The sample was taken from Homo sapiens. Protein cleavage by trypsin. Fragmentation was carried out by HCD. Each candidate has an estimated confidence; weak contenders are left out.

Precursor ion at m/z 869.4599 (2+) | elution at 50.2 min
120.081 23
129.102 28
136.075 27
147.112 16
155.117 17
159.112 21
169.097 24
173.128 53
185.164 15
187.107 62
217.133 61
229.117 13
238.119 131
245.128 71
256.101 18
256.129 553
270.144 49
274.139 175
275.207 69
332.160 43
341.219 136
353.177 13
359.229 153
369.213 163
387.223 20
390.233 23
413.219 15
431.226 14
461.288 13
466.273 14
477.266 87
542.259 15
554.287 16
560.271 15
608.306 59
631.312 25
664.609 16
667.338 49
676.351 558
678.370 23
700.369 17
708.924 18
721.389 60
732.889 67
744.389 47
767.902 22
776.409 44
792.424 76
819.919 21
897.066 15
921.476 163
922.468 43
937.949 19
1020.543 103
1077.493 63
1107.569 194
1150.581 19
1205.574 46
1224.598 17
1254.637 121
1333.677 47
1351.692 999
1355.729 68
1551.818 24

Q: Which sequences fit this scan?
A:
#1 VSSLPFSVEALMSDKK: 99%

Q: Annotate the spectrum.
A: y12 1351.692 | y12++ 676.351 | b3-H2O 256.129 | y10 1107.569 | b3 274.139 | b4-H2O 369.213 | y8 921.476 | a4 359.229 | y11 1254.637 | y9 1020.543 | y4 477.266 | y7 792.424 | int PF 245.128 | y2 275.207 | y13++ 732.889 | b2 187.107 | int PF-CO 217.133 | y6 721.389 | y5 608.306 | y12-H2O++ 667.338 | y12-H2O 1333.677 | y14++ 776.409 | int PFS 332.160 | y1-H2O 129.102 | b2-H2O 169.097 | y14 1551.818 | F immonium 120.081 | y3 390.233 | y14-NH3++ 767.902 | y15++ 819.919 | a2 159.112 | b4 387.223 | b7-H2O 700.369 | y10++ 554.287 | y1 147.112 | int PFSVE 560.271 | int PFSV 431.226 | b5-H2O 466.273 | int VE 229.117

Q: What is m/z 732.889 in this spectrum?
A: The m/z 732.889 peak is y13++, meaning the last 13 residues (LPFSVEALMSDKK), charge 2+.

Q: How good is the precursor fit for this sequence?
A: Expected m/z 869.4582; deviation +1.9 ppm.

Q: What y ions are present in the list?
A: y1, y2, y3, y4, y5, y6, y7, y8, y9, y10, y11, y12, y13, y14 and y15.

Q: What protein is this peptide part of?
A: Homeobox protein MSX-2 (MSX2, P35548), residues 42 to 57.